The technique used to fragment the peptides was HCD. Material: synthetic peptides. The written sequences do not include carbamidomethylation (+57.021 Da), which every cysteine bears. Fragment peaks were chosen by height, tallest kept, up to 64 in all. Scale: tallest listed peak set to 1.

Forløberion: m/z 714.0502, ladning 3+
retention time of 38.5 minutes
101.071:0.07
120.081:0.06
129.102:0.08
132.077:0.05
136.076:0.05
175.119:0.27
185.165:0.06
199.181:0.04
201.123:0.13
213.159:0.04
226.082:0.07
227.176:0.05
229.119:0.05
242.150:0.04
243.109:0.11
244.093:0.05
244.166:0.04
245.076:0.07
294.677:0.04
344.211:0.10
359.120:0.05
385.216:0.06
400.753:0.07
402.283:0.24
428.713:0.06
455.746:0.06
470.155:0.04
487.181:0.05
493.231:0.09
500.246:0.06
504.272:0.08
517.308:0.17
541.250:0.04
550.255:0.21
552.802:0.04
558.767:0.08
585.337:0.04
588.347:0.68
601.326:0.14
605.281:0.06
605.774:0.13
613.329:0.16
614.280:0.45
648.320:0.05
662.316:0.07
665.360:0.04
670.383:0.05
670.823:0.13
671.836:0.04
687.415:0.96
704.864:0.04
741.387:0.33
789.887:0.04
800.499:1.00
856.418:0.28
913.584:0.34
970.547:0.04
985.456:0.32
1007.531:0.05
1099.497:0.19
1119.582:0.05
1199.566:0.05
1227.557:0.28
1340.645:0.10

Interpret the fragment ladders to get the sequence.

The precursor is at m/z 714.0502, its charge is 3+, and its neutral mass is 2139.129 Da.

Series: y; read from: C-terminus; start: water plus a proton (19.018):
y1 175.119: +156.101 = R
y3 402.283: +227.164 = a gap that could be K + V
y4 517.308: +115.025 = D
y5 588.347: +71.039 = A
y6 687.415: +99.068 = V
y7 800.499: +113.084 = L/I
y8 913.584: +113.085 = L/I
Delta (MH+ - last y): 1226.55 = an open gap

The b ladder begins at 1.007 (a proton) and is read from the N-terminus:
b2 229.119: +228.112 = a gap that could be D + L/I, or E + V, or M + P
b3 385.216: +156.097 = R
b4 500.246: +115.030 = D
b5 613.329: +113.083 = L/I
b6 741.387: +128.058 = Q
b7 856.418: +115.031 = D
b8 985.456: +129.038 = E
b9 1099.497: +114.041 = N
b10 1227.557: +128.060 = Q
b11 1340.645: +113.088 = L/I

So far the sequence reads [gap 228.112]RDLQDENQLLVAD[gap 227.164]R, with masses in place of the unread parts. L stands for leucine or isoleucine, which have the same mass.

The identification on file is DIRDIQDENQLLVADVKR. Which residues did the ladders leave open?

DI accounts for the 228.112 gap (calc. 228.111).
VK accounts for the 227.164 gap (calc. 227.163).
Its calculated mass is 2139.128 Da, and the precursor gives 2139.129.

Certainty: 99%
What each peak is:
| m/z | ion |
|---|---|
| 175.119 | y1 |
| 402.283 | y3 |
| 517.308 | y4 |
| 588.347 | y5 |
| 294.677 | y5²⁺ |
| 687.415 | y6 |
| 344.211 | y6²⁺ |
| 800.499 | y7 |
| 400.753 | y7²⁺ |
| 913.584 | y8 |
| 229.119 | b2 |
| 385.216 | b3 |
| 500.246 | b4 |
| 613.329 | b5 |
| 741.387 | b6 |
| 856.418 | b7 |
| 428.713 | b7²⁺ |
| 985.456 | b8 |
| 493.231 | b8²⁺ |
| 1099.497 | b9 |
| 550.255 | b9²⁺ |
| 1227.557 | b10 |
| 614.280 | b10²⁺ |
| 1340.645 | b11 |
| 670.823 | b11²⁺ |
| 670.383 | y6-NH3 |
| 541.250 | b9-H2O²⁺ |
| 605.281 | b10-H2O²⁺ |
| 605.774 | b10-NH3²⁺ |
| 662.316 | b11-NH3²⁺ |
| 201.123 | a2 |
| 585.337 | a5 |
| 1199.566 | a10 |
| 185.165 | int(LV-CO) |
| 199.181 | int(LL-CO) |
| 213.159 | int(LV) |
| 227.176 | int(LL) |
| 242.150 | int(IQ) |
| 243.109 | int(NQ) |
| 244.093 | int(QD) |
| 245.076 | int(DE) |
| 359.120 | int(DEN) |
| 487.181 | int(QDEN) |
| 101.071 | imm(Q) |